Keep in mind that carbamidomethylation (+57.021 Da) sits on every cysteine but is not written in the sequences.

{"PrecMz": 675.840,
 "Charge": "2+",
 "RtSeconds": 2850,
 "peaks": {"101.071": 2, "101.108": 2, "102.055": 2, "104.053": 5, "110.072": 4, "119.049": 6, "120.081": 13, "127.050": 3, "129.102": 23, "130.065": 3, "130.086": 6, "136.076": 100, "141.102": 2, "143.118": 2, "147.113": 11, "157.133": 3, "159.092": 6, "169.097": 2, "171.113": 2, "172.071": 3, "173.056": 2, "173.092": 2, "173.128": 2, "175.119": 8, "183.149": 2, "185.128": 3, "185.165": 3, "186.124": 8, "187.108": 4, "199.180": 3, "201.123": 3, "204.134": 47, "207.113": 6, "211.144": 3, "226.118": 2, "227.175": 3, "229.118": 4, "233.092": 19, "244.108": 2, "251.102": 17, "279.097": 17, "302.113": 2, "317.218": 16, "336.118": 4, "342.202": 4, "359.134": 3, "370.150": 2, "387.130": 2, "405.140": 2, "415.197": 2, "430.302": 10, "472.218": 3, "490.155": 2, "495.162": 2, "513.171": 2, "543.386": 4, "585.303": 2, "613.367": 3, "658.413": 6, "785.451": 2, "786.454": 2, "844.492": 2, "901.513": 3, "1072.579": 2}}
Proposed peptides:
1. YDGNGWDILIGK [0.99]
Modifications: none
Formula: C62H91N15O19
Calculated mass: 1349.6616 Da
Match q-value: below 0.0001
Source protein: Iron-containing alcohol dehydrogenase (VSAL_I1094, B6EJ51)
Location: 109-120
Species: Aliivibrio salmonicida
Neutral mass: 1349.665 Da
Order not fixed by the main ion series: Y1-D2
Peak identities:
  147.113 y1
  204.134 y2
  317.218 y3
  430.302 y4
  543.386 y5
  658.413 y6
  844.492 y7
  901.513 y8
  1072.579 y10
  279.097 b2
  336.118 b3
  129.102 y1-H2O
  130.086 y1-NH3
  186.124 y2-H2O
  187.108 y2-NH3
  585.303 y11-H2O^2+
  490.155 b5-NH3
  251.102 a2
  143.118 int IG-CO
  171.113 int IG
  172.071 int GN
  173.056 int DG
  199.180 int IL-CO
  201.123 int DI-CO
  227.175 int IL
  229.118 int DI
  244.108 int GW
  302.113 int WD
  342.202 int DIL
  359.134 int GWD
  415.197 int WDI
  472.218 int GWDI
  101.108 Imm-K
  136.076 Imm-Y
  159.092 Imm-W

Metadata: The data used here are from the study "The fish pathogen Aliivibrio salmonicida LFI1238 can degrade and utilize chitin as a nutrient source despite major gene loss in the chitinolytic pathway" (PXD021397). Source organism: Aliivibrio salmonicida LFI1238. Recorded for this sample: strain: LFI1238; medium: minimal medium with 1% beta-chitin as sole carbon source; time: mid-exponential phase. The digesting enzyme was trypsin. Note that the data were acquired on Q Exactive with HCD fragmentation.